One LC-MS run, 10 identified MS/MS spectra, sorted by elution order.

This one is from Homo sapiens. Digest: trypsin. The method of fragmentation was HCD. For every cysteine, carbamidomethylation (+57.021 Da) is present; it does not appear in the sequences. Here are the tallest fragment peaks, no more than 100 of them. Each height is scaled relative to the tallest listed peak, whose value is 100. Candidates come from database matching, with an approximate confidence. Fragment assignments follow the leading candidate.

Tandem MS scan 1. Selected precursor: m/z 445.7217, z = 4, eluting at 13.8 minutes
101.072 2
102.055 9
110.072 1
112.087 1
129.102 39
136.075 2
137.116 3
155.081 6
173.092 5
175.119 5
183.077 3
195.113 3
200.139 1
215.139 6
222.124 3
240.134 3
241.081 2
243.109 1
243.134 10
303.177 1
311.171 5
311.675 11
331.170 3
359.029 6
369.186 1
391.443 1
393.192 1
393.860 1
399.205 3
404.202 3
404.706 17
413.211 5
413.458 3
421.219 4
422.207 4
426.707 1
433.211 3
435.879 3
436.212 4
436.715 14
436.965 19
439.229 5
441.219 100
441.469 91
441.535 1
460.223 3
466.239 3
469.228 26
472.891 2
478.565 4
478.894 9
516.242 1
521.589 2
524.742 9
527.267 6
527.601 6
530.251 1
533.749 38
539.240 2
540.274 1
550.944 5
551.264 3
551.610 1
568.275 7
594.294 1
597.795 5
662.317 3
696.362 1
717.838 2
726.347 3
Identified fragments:
| m/z | ion |
|---|---|
| 175.119 | y1 |
| 303.177 | y2 |
| 466.239 | y3 |
| 311.675 | y4²⁺ |
| 369.186 | y5²⁺ |
| 404.706 | y6²⁺ |
| 469.228 | y7²⁺ |
| 533.749 | y8²⁺ |
| 597.795 | y9²⁺ |
| 662.317 | y10²⁺ |
| 726.347 | y11²⁺ |
| 527.267 | y12³⁺ |
| 550.944 | y13³⁺ |
| 413.458 | y13⁴⁺ |
| 460.223 | y7-H2O²⁺ |
| 524.742 | y8-H2O²⁺ |
| 717.838 | y11-NH3²⁺ |
| 183.077 | b2-H2O |
| 311.171 | b3-H2O |
| 439.229 | b4-H2O |
| 568.275 | b5-H2O |
| 696.362 | b6-H2O |
| 413.211 | b7-H2O²⁺ |
| 102.055 | a1 |
| 173.092 | a2 |
| 441.219 | prec-H2O⁴⁺ |
| 200.139 | internal AK |
| 101.072 | imm. Q |
| 112.087 | imm. R-NH3 |
| 136.075 | imm. Y |
| 441.469 | prec-H2O⁴⁺ isotope |
| 527.601 | y12³⁺ isotope |
Call: EAKQEKEEADRYQR (near certain, 99%)
Modified residues: none
Formula: C73H118N24O28
Error: +1.7 ppm
Share of listed intensity explained: 69%

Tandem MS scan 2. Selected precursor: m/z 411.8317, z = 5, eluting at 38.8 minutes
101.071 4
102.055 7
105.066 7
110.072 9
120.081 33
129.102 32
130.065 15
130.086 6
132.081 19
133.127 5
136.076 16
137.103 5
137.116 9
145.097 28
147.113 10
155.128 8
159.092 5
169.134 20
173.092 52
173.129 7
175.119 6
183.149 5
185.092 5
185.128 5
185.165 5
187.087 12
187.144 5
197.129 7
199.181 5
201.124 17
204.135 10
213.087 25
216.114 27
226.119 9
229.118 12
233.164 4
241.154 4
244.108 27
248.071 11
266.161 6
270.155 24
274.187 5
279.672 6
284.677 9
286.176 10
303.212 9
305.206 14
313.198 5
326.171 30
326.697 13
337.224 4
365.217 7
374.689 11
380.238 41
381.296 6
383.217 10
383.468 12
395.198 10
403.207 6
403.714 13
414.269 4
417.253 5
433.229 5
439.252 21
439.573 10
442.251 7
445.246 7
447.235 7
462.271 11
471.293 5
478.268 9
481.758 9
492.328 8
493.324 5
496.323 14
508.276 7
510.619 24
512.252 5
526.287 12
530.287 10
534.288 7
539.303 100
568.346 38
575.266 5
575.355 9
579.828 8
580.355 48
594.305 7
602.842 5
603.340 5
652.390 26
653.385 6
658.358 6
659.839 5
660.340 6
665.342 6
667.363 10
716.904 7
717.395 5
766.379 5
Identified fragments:
| m/z | ion |
|---|---|
| 147.113 | y1 |
| 204.135 | y2 |
| 414.269 | y4 |
| 471.293 | y5 |
| 568.346 | y6 |
| 284.677 | y6²⁺ |
| 417.253 | y8²⁺ |
| 602.842 | y11²⁺ |
| 667.363 | y12²⁺ |
| 445.246 | y12³⁺ |
| 716.904 | y13²⁺ |
| 478.268 | y13³⁺ |
| 510.619 | y14³⁺ |
| 326.171 | b3 |
| 439.252 | b4 |
| 526.287 | b5 |
| 129.102 | y1-H2O |
| 130.086 | y1-NH3 |
| 658.358 | y12-H2O²⁺ |
| 508.276 | b5-H2O |
| 183.149 | a2 |
| 102.055 | imm. E |
| 110.072 | imm. H |
| 603.340 | y11²⁺ isotope |
Call: LPDLSPVENKEHKPGPIGK (near certain, 99%)
Modified residues: none
Formula: C92H151N25O28
Error: +3.0 ppm
Share of listed intensity explained: 23%

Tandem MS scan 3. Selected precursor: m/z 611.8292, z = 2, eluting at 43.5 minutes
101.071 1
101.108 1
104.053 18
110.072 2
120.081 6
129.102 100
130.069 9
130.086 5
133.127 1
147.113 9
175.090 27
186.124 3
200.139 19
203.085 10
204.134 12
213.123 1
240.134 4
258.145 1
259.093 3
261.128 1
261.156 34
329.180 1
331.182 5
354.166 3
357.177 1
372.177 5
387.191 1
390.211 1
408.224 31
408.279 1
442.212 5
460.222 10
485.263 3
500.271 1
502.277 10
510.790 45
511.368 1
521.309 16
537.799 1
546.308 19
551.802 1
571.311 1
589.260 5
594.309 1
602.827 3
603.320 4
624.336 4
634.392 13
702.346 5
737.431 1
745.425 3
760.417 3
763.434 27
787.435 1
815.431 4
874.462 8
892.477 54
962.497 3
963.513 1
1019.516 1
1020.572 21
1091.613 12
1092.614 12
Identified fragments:
| m/z | ion |
|---|---|
| 147.113 | y1 |
| 204.134 | y2 |
| 261.156 | y3 |
| 408.224 | y4 |
| 521.309 | y5 |
| 634.392 | y6 |
| 763.434 | y7 |
| 892.477 | y8 |
| 1020.572 | y9 |
| 510.790 | y9²⁺ |
| 1091.613 | y10 |
| 546.308 | y10²⁺ |
| 203.085 | b2 |
| 331.182 | b3 |
| 460.222 | b4 |
| 589.260 | b5 |
| 702.346 | b6 |
| 815.431 | b7 |
| 962.497 | b8 |
| 1019.516 | b9 |
| 129.102 | y1-H2O |
| 130.086 | y1-NH3 |
| 186.124 | y2-H2O |
| 390.211 | y4-H2O |
| 745.425 | y7-H2O |
| 874.462 | y8-H2O |
| 502.277 | y9-NH3²⁺ |
| 537.799 | y10-NH3²⁺ |
| 442.212 | b4-H2O |
| 175.090 | a2 |
| 787.435 | a7 |
| 602.827 | prec-H2O²⁺ |
| 603.320 | prec-NH3²⁺ |
| 200.139 | internal AK |
| 240.134 | internal KE-H2O |
| 258.145 | internal KE |
| 259.093 | internal EE |
| 329.180 | internal AKE |
| 354.166 | internal EEL-H2O |
| 372.177 | internal EEL |
| 485.263 | internal EELL |
| 500.271 | internal KEEL |
| 101.108 | imm. K |
| 104.053 | imm. M |
| 120.081 | imm. F |
| 1092.614 | y10 isotope |
Call: MAKEELLFGGK (near certain, 99%)
Modified residues: none
Formula: C55H91N13O16S
Error: +0.9 ppm
Share of listed intensity explained: 95%

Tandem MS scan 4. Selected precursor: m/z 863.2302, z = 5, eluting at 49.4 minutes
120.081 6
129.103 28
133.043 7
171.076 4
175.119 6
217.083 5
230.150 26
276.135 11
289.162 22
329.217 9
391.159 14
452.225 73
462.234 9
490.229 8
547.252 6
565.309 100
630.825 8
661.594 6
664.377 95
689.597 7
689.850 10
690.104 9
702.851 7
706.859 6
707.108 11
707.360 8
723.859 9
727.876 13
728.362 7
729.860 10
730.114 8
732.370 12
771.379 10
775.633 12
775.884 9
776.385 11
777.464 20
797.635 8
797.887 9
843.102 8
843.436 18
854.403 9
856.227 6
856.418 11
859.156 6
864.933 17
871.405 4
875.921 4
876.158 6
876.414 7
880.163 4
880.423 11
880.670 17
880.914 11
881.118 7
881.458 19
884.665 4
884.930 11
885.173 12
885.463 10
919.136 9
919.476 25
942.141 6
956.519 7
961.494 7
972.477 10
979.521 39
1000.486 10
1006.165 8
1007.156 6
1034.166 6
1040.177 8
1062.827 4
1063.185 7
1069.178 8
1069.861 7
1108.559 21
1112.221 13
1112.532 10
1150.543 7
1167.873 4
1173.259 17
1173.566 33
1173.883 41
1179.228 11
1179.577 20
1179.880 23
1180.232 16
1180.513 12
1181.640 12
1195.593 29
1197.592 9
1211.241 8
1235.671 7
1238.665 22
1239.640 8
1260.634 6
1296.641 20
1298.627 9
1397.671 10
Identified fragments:
| m/z | ion |
|---|---|
| 175.119 | y1 |
| 289.162 | y2 |
| 452.225 | y3 |
| 565.309 | y4 |
| 664.377 | y5 |
| 777.464 | y6 |
| 979.521 | y8 |
| 1108.559 | y9 |
| 1195.593 | y10 |
| 1296.641 | y11 |
| 230.150 | b2 |
| 329.217 | b3 |
| 1260.634 | b12 |
| 630.825 | b12²⁺ |
| 881.458 | b16²⁺ |
| 843.102 | b23³⁺ |
| 881.118 | b24³⁺ |
| 919.136 | b25³⁺ |
| 972.477 | b26³⁺ |
| 1006.165 | b27³⁺ |
| 1179.228 | b32³⁺ |
| 217.083 | internal SE |
| 120.081 | imm. F |
| 133.043 | imm. C(cam) |
| 843.436 | b23³⁺ isotope |
| 919.476 | b25³⁺ isotope |
Call: TKVEATKNETSAPFKERPTPSLNNNCTTSEDSLVLYNR (very likely, 90%)
Modified residues: only the fixed ones
Formula: C182H295N53O66S
Error: +1.6 ppm
Share of listed intensity explained: 44%

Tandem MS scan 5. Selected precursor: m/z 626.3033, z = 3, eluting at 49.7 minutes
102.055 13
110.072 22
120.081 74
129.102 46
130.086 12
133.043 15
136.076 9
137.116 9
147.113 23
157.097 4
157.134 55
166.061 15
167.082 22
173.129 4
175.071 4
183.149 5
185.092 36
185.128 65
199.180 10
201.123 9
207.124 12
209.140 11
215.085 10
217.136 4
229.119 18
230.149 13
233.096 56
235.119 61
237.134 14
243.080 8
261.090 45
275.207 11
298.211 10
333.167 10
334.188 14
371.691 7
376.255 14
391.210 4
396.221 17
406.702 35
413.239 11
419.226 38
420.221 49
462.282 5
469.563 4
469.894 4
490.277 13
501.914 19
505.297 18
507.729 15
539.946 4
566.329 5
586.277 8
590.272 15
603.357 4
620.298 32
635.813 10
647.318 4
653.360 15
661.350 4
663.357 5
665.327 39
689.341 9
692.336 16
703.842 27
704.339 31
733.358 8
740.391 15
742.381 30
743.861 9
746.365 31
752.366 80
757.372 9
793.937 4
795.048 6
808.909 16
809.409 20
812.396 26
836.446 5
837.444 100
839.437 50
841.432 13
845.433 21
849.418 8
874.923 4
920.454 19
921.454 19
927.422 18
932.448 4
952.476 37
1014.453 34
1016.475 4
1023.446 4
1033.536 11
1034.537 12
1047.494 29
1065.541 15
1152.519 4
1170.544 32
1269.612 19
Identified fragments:
| m/z | ion |
|---|---|
| 147.113 | y1 |
| 275.207 | y2 |
| 376.255 | y3 |
| 505.297 | y4 |
| 665.327 | y5 |
| 333.167 | y5²⁺ |
| 812.396 | y6 |
| 406.702 | y6²⁺ |
| 927.422 | y7 |
| 1014.453 | y8 |
| 507.729 | y8²⁺ |
| 1170.544 | y10 |
| 1269.612 | y11 |
| 703.842 | y12²⁺ |
| 752.366 | y13²⁺ |
| 501.914 | y13³⁺ |
| 808.909 | y14²⁺ |
| 261.090 | b2 |
| 129.102 | y1-H2O |
| 130.086 | y1-NH3 |
| 647.318 | y5-H2O |
| 243.080 | b2-H2O |
| 590.272 | b5-H2O |
| 689.341 | b6-H2O |
| 746.365 | b7-H2O |
| 845.433 | b8-H2O |
| 1047.494 | b10-H2O |
| 102.055 | a1 |
| 233.096 | a2 |
| 620.298 | prec-H2O³⁺ |
| 157.097 | internal VG |
| 207.124 | internal PH-CO |
| 209.140 | internal HV-CO |
| 230.149 | internal TK |
| 235.119 | internal PH |
| 237.134 | internal HV |
| 334.188 | internal PHV |
| 391.210 | internal PHVG |
| 490.277 | internal PHVGV |
| 110.072 | imm. H |
| 120.081 | imm. F |
| 133.043 | imm. C(cam) |
| 704.339 | y12²⁺ isotope |
| 809.409 | y14²⁺ isotope |
Call: EMLPHVGVSDFCETKK (near certain, 99%)
Modified residues: only the fixed ones
Formula: C81H129N21O26S2
Error: +1.2 ppm
Share of listed intensity explained: 55%

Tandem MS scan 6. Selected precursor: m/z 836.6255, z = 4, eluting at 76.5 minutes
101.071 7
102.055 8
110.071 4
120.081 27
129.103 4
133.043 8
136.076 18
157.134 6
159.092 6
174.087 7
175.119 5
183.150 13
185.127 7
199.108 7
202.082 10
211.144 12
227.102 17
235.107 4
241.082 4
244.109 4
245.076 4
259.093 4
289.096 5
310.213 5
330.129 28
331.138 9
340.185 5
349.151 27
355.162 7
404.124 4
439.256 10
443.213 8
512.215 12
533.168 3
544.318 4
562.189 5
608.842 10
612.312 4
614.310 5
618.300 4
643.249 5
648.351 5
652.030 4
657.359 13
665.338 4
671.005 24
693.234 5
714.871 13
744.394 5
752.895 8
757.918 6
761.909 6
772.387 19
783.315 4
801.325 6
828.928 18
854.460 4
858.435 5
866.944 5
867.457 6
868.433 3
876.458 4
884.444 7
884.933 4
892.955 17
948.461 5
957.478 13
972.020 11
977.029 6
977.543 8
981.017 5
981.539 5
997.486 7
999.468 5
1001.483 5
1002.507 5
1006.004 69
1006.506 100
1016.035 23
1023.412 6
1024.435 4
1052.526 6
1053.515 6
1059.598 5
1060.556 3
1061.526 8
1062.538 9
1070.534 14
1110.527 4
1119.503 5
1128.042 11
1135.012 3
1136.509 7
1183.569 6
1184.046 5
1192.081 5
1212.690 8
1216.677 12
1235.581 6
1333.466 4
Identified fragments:
| m/z | ion |
|---|---|
| 175.119 | y1 |
| 544.318 | y4 |
| 744.394 | y6 |
| 657.359 | y10²⁺ |
| 714.871 | y11²⁺ |
| 772.387 | y12²⁺ |
| 828.928 | y13²⁺ |
| 892.955 | y14²⁺ |
| 957.478 | y15²⁺ |
| 1006.004 | y16²⁺ |
| 671.005 | y16³⁺ |
| 1070.534 | y17²⁺ |
| 1128.042 | y18²⁺ |
| 1192.081 | y19²⁺ |
| 202.082 | b2 |
| 349.151 | b3 |
| 512.215 | b4 |
| 643.249 | b5 |
| 801.325 | b7 |
| 648.351 | y10-H2O²⁺ |
| 884.444 | y14-NH3²⁺ |
| 948.461 | y15-H2O²⁺ |
| 997.486 | y16-NH3²⁺ |
| 1061.526 | y17-H2O²⁺ |
| 1183.569 | y19-NH3²⁺ |
| 331.138 | b3-H2O |
| 783.315 | b7-H2O |
| 174.087 | a2 |
| 157.134 | internal IA-CO |
| 185.127 | internal IA |
| 199.108 | internal EP-CO |
| 227.102 | internal EP |
| 235.107 | internal SF |
| 245.076 | internal DE |
| 289.096 | internal CQ |
| 355.162 | internal PEQ |
| 404.124 | internal CQD |
| 533.168 | internal CQDE |
| 101.071 | imm. Q |
| 102.055 | imm. E |
| 120.081 | imm. F |
| 133.043 | imm. C(cam) |
| 136.076 | imm. Y |
| 159.092 | imm. W |
| 1006.506 | y16²⁺ isotope |
Call: NSFYMGTCQDEPEQLDDWNRIAELQQR (near certain, 99%)
Modified residues: only the fixed ones
Formula: C141H211N41O50S2
Error: +1.8 ppm
Share of listed intensity explained: 62%

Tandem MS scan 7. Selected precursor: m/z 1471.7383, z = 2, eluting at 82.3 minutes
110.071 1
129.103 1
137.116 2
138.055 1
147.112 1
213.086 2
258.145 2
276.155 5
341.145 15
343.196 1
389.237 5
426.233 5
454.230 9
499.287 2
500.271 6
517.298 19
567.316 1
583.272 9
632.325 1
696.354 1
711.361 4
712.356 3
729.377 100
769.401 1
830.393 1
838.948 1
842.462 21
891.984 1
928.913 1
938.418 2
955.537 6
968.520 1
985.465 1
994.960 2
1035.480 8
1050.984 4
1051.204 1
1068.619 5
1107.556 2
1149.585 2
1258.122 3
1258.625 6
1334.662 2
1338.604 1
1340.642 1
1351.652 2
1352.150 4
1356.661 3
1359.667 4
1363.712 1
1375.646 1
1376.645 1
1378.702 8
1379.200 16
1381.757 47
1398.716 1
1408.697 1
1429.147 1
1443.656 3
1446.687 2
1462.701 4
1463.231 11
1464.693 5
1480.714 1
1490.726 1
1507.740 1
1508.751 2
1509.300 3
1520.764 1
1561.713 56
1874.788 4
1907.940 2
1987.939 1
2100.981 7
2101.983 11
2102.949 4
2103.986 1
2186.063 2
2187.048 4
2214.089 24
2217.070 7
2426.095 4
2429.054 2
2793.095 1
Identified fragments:
| m/z | ion |
|---|---|
| 147.112 | y1 |
| 276.155 | y2 |
| 389.237 | y3 |
| 517.298 | y4 |
| 632.325 | y5 |
| 729.377 | y6 |
| 842.462 | y7 |
| 955.537 | y8 |
| 1068.619 | y9 |
| 1381.757 | y12 |
| 1378.702 | y24²⁺ |
| 1035.480 | b9 |
| 1446.687 | b13 |
| 1561.713 | b14 |
| 1987.939 | b18 |
| 2214.089 | b20 |
| 1107.556 | b20²⁺ |
| 129.103 | y1-H2O |
| 258.145 | y2-H2O |
| 499.287 | y4-H2O |
| 500.271 | y4-NH3 |
| 711.361 | y6-H2O |
| 712.356 | y6-NH3 |
| 928.913 | b17-H2O²⁺ |
| 985.465 | b18-H2O²⁺ |
| 1463.231 | prec-NH3²⁺ |
| 213.086 | internal DP |
| 341.145 | internal PDQ |
| 454.230 | internal LPDQ |
| 583.272 | internal PDQIE |
| 1379.200 | y24²⁺ isotope |
Call: ADLESESFRPNLSDPSELLLPDQIEK (near certain, 99%)
Modified residues: none
Formula: C128H204N32O47
Error: +2.2 ppm
Share of listed intensity explained: 75%

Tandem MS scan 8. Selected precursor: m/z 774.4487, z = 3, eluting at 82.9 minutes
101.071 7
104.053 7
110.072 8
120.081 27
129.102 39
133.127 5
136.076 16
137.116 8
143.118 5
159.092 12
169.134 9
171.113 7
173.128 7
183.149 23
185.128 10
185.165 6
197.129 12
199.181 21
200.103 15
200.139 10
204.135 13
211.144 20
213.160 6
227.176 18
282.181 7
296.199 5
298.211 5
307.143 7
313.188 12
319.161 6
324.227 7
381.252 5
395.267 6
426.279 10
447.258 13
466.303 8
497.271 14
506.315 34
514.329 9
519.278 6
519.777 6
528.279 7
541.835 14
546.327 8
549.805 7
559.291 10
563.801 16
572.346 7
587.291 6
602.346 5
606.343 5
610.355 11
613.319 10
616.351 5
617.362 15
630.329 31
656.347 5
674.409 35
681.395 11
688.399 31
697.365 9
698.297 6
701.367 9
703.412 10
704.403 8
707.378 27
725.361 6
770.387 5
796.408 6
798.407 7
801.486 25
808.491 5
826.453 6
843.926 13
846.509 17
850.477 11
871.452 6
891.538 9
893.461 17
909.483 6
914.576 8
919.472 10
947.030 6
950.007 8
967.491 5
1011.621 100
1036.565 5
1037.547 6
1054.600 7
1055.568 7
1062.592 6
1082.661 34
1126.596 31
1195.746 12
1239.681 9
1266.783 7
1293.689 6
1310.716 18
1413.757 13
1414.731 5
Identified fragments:
| m/z | ion |
|---|---|
| 204.135 | y2 |
| 319.161 | y3 |
| 447.258 | y4 |
| 546.327 | y5 |
| 617.362 | y6 |
| 688.399 | y7 |
| 801.486 | y8 |
| 914.576 | y9 |
| 1011.621 | y10 |
| 506.315 | y10²⁺ |
| 1082.661 | y11 |
| 541.835 | y11²⁺ |
| 1195.746 | y12 |
| 1266.783 | y13 |
| 846.509 | y18²⁺ |
| 200.139 | b2 |
| 630.329 | b6 |
| 826.453 | b8 |
| 1055.568 | b11 |
| 528.279 | b11²⁺ |
| 1126.596 | b12 |
| 563.801 | b12²⁺ |
| 1239.681 | b13 |
| 1310.716 | b14 |
| 129.102 | y1-H2O |
| 967.491 | b10-NH3 |
| 1037.547 | b11-H2O |
| 519.278 | b11-H2O²⁺ |
| 1293.689 | b14-NH3 |
| 143.118 | internal GL-CO |
| 169.134 | internal PV-CO |
| 171.113 | internal GL |
| 183.149 | internal LP-CO |
| 185.128 | internal AI |
| 197.129 | internal PV |
| 199.181 | internal II-CO |
| 211.144 | internal LP |
| 227.176 | internal II |
| 282.181 | internal IAP |
| 298.211 | internal IIA |
| 324.227 | internal PII |
| 395.267 | internal IAPI |
| 466.303 | internal PIIAA |
| 497.271 | internal PVGTAA |
| 104.053 | imm. M |
| 519.777 | b11-H2O²⁺ isotope |
Call: AKEMGLPVGTAAIAPIIAAVKDGK (near certain, 99%)
Modified residues: none
Formula: C104H181N27O30S
Error: +2.3 ppm
Share of listed intensity explained: 59%

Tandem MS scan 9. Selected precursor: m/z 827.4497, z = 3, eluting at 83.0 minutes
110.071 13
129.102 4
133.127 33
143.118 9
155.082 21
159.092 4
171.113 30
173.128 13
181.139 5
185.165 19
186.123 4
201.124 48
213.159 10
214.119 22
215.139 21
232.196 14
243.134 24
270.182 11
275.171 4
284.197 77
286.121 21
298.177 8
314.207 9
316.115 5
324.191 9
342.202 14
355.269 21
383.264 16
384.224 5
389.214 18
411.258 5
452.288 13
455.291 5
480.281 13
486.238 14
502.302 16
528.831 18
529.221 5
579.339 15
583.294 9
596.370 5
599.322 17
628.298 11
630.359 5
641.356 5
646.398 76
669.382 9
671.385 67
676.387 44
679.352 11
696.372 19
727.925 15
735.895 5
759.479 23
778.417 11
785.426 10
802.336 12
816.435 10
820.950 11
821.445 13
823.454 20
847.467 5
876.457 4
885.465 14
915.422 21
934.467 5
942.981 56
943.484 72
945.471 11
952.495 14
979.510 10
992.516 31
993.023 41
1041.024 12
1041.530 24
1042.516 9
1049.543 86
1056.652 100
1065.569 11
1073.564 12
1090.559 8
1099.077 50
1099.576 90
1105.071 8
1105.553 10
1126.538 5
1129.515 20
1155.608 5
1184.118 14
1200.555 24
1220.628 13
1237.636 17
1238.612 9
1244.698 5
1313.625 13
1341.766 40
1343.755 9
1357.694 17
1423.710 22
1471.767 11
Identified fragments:
| m/z | ion |
|---|---|
| 275.171 | y2 |
| 389.214 | y3 |
| 502.302 | y4 |
| 630.359 | y5 |
| 816.435 | y6 |
| 945.471 | y7 |
| 1073.564 | y8 |
| 1220.628 | y9 |
| 1357.694 | y10 |
| 679.352 | y10²⁺ |
| 735.895 | y11²⁺ |
| 785.426 | y12²⁺ |
| 820.950 | y13²⁺ |
| 885.465 | y14²⁺ |
| 942.981 | y15²⁺ |
| 992.516 | y16²⁺ |
| 1049.543 | y17²⁺ |
| 1099.077 | y18²⁺ |
| 1155.608 | y19²⁺ |
| 1184.118 | y20²⁺ |
| 171.113 | b2 |
| 284.197 | b3 |
| 383.264 | b4 |
| 596.370 | b6 |
| 129.102 | y1-H2O |
| 876.457 | y14-H2O²⁺ |
| 934.467 | y15-NH3²⁺ |
| 1041.024 | y17-NH3²⁺ |
| 1090.559 | y18-NH3²⁺ |
| 480.281 | b5-NH3 |
| 579.339 | b6-NH3 |
| 143.118 | a2 |
| 355.269 | a4 |
| 821.445 | prec-H2O³⁺ |
| 270.182 | internal GIV |
| 316.115 | internal DEA |
| 384.224 | internal GIVN |
| 110.071 | imm. H |
| 159.092 | imm. W |
| 943.484 | y15²⁺ isotope |
| 993.023 | y16²⁺ isotope |
| 1041.530 | y17-NH3²⁺ isotope |
| 1099.576 | y18²⁺ isotope |
Call: LGIVNVDEAVLHFKEWQLNQK (near certain, 99%)
Modified residues: none
Formula: C114H178N30O32
Error: +2.0 ppm
Share of listed intensity explained: 46%

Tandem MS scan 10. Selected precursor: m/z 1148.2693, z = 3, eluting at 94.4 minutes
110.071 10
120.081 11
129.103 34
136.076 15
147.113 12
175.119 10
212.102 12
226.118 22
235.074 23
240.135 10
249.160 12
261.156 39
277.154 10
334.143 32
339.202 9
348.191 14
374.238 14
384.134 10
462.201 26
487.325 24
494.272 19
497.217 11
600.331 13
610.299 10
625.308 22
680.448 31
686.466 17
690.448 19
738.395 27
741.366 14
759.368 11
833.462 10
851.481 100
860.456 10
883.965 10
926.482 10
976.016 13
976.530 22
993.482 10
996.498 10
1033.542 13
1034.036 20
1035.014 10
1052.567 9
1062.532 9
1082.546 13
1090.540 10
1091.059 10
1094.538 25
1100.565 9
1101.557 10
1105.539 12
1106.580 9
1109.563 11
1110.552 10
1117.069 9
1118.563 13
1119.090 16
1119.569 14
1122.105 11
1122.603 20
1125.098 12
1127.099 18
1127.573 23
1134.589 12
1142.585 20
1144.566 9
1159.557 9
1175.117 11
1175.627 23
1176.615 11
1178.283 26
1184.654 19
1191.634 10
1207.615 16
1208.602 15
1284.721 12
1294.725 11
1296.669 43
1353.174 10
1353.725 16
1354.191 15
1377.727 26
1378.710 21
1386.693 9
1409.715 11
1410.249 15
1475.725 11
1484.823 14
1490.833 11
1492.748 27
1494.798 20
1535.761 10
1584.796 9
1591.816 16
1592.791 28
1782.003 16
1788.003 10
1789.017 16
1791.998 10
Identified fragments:
| m/z | ion |
|---|---|
| 147.113 | y1 |
| 261.156 | y2 |
| 374.238 | y3 |
| 487.325 | y4 |
| 833.462 | y7 |
| 993.482 | y8 |
| 1094.538 | y9 |
| 1207.615 | y10 |
| 1377.727 | y12 |
| 1492.748 | y13 |
| 1591.816 | y14 |
| 860.456 | y15²⁺ |
| 1296.669 | y23²⁺ |
| 1353.174 | y24²⁺ |
| 1409.715 | y25²⁺ |
| 494.272 | b4 |
| 625.308 | b5 |
| 738.395 | b6 |
| 851.481 | b7 |
| 741.366 | b13²⁺ |
| 926.482 | b16²⁺ |
| 976.016 | b17²⁺ |
| 1033.542 | b18²⁺ |
| 1175.117 | b21²⁺ |
| 129.103 | y1-H2O |
| 1475.725 | y13-NH3 |
| 1592.791 | y28-NH3²⁺ |
| 339.202 | b3-H2O |
| 1109.563 | b20-H2O²⁺ |
| 1142.585 | prec-NH3³⁺ |
| 384.134 | internal DHM |
| 497.217 | internal DHML |
| 110.071 | imm. H |
| 1034.036 | b18²⁺ isotope |
| 1175.627 | b21²⁺ isotope |
Call: LKDHMLIPVSMSELEKVDGLLTCCSVLINK (near certain, 99%)
Modified residues: only the fixed ones
Formula: C149H256N38O46S4
Error: +3.4 ppm
Share of listed intensity explained: 44%